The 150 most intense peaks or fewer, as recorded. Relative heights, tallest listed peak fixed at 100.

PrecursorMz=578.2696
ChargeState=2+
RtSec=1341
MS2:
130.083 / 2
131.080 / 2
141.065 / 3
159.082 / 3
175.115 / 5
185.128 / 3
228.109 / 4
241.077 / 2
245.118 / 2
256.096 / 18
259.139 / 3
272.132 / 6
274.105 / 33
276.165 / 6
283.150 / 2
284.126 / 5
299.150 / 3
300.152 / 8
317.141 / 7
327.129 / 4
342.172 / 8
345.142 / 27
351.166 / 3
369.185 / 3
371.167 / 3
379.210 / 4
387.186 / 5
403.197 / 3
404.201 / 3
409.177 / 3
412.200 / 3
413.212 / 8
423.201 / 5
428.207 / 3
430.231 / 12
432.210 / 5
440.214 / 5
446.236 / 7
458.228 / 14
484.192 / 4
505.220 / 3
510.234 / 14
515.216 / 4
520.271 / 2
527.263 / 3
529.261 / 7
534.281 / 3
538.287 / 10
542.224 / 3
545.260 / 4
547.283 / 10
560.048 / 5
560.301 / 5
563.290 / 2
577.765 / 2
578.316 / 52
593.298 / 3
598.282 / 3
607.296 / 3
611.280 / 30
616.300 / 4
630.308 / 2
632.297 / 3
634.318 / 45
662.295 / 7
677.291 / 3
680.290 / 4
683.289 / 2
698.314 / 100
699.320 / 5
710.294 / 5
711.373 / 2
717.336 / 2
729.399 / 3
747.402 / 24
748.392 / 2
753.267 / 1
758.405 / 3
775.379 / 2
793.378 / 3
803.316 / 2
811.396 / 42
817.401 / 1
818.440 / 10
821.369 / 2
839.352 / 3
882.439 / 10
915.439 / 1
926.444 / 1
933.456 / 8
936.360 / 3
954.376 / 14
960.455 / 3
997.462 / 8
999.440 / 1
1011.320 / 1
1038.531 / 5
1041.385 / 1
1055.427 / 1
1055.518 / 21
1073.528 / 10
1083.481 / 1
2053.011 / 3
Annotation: y2 at 276.17; y3 at 423.20; y4 at 510.23; y5 at 611.28; y6 at 698.31; y7 at 811.40; y8 at 882.44; y9 at 997.46; b3 at 274.11; b4 at 345.14; b5 at 458.23; b6 at 545.26; y2-NH3 at 259.14; y4-CH4SO at 446.24; y5-CH4SO at 547.28; y6-CH4SO at 634.32; y6-H2O at 680.29; y7-CH4SO at 747.40; y7-H2O at 793.38; y8-CH4SO at 818.44; b2-H2O at 141.07; b3-H2O at 256.10; b4-H2O at 327.13; b5-H2O at 440.21; a2 at 131.08; a5 at 430.23; internal AL at 185.13; internal SDAL at 387.19; y6 isotope at 699.32
Candidate: ASDALSTSM[Oxidation]TR (0.99)
Elemental formula: C44H78N14O20S
Calculated mass: 1154.5238 Da
Precursor mass error: +0.8 ppm
Precursor neutral mass: 1154.525 Da

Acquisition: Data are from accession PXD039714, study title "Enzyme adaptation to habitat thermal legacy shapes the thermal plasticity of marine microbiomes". The sample: organism: marine sediment microbial community; material: marine sediment proteome. Digestion of the proteins employed trypsin. Instrument: TripleTOF 5600.